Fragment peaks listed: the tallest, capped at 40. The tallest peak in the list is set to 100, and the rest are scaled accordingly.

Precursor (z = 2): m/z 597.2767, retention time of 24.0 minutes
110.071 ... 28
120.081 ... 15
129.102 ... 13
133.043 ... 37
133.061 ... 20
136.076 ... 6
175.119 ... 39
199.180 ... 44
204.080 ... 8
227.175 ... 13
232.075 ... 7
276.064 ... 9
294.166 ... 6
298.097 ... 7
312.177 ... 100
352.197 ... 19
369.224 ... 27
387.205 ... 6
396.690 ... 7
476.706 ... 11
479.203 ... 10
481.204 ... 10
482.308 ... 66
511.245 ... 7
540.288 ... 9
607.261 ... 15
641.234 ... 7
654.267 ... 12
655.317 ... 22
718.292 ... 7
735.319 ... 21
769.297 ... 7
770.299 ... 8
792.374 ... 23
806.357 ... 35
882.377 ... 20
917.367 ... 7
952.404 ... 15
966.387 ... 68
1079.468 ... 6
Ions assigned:
mz,ion
175.119,y1 +R
312.177,y2 +H
540.288,y4 +ID
655.317,y5 +D
792.374,y6 +H
396.690,y6++
952.404,y7 +C(+57.02)
476.706,y7++
654.267,b6
882.377,b8 +ID
294.166,y2-H2O
481.204,int(HDID)
110.071,immonium H
133.043,immonium C(cam)
Proposed sequence: AGLC(+57.02)HDIDHR
P(correct): 99%
Elemental formula: C48H76N18O16S; Calculated monoisotopic mass: 1192.5407 Da; Matched intensity: 42%; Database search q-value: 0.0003; Organism: Bos taurus; Observed mass: 1192.539 Da

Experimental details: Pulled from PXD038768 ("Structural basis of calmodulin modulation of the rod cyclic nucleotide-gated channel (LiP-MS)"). Sample species: Bos taurus. Conditions of this sample: material: rod outer segment membranes. Enzyme: trypsin. MS instrument: Orbitrap Exploris 480 | fragmentation: HCD.